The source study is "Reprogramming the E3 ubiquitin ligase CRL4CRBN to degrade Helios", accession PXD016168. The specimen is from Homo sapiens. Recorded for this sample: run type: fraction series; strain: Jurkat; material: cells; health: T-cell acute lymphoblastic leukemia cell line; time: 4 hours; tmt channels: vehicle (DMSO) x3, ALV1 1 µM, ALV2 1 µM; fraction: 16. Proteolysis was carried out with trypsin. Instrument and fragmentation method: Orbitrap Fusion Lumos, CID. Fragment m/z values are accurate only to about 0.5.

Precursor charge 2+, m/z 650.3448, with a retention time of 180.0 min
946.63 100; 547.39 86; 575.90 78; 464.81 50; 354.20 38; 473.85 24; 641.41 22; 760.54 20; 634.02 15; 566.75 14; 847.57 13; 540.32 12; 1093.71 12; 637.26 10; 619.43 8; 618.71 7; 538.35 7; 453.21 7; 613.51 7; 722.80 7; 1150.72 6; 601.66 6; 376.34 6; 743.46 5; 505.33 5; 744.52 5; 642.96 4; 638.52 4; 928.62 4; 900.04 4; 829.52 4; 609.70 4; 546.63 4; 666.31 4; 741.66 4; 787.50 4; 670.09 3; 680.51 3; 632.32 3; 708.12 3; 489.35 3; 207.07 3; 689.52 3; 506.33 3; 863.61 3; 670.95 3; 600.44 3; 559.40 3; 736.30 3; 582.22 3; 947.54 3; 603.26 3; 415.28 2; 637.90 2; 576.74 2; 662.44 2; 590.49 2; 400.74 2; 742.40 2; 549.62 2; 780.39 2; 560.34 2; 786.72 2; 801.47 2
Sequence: [TMT6plex]-TGTGTLSVFGM 99%
Elemental formula: C54[13C]4H95N12[15N]O18S
Theoretical neutral mass: 1298.6743 Da
Backbone bonds with an ion: 6 of 10
Taxon: Homo sapiens
Neutral mass: 1298.675 Da
Order not fixed by the main ion series: T1-T3, G4-L6
Labelled peaks: 207.07 [y2], 354.20 [y3], 453.21 [y4], 540.32 [y5], 489.35 [b3], 760.54 [b6], 847.57 [b7], 946.63 [b8], 1093.71 [b9], 1150.72 [b10], 829.52 [b7-H2O], 928.62 [b8-H2O], 619.43 [a5], 641.41 [prec-H2O++], 947.54 [b8 isotope]